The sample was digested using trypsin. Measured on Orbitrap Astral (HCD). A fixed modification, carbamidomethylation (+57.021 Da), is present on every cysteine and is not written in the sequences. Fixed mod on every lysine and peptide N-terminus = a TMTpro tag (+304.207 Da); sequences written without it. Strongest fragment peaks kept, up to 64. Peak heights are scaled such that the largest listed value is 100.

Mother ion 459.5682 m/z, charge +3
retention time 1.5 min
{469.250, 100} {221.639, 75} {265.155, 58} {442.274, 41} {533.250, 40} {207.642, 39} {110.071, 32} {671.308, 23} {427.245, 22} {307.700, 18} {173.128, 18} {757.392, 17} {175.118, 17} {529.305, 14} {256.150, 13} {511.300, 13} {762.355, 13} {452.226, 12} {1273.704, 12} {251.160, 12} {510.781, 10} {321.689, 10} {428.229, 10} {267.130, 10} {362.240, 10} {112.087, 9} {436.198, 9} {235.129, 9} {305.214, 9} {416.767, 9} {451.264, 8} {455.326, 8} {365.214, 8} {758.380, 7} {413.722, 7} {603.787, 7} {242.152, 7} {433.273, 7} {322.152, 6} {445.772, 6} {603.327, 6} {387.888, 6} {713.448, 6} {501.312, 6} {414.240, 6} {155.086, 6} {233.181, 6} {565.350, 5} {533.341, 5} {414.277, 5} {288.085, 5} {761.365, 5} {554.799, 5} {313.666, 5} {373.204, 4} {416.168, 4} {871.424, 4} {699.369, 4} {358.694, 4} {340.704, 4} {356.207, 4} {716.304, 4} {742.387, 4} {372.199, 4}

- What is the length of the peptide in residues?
  The peptide is 9 residues long.

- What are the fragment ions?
  469.25 [y(4)-CH4SO]; 221.64 [b(1)++]; 265.16 [b(2)++]; 442.27 [b(1)]; 533.25 [y(4)]; 110.07 [imm. H]; 671.31 [y(6)-CH4SO]; 175.12 [y(1)]; 529.31 [b(2)]; 256.15 [b(2)-H2O++]; 511.30 [b(2)-H2O]; 267.13 [y(4)++]; 112.09 [imm. R-NH3]; 436.20 [y(3)]; 235.13 [y(4)-CH4SO++]; 305.21 [intact tag]; 365.21 [b(4)++]; 413.72 [b(5)-H2O++]; 322.15 [y(2)]; 501.31 [a(2)]; 414.28 [a(1)]; 871.42 [y(8)-CH4SO]; 356.21 [b(4)-H2O++]; 372.20 [y(3)-CH4SO]

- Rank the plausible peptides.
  {"HSLSDPNM[Oxidation]R": "almost certain"}

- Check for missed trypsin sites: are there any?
  The peptide contains none.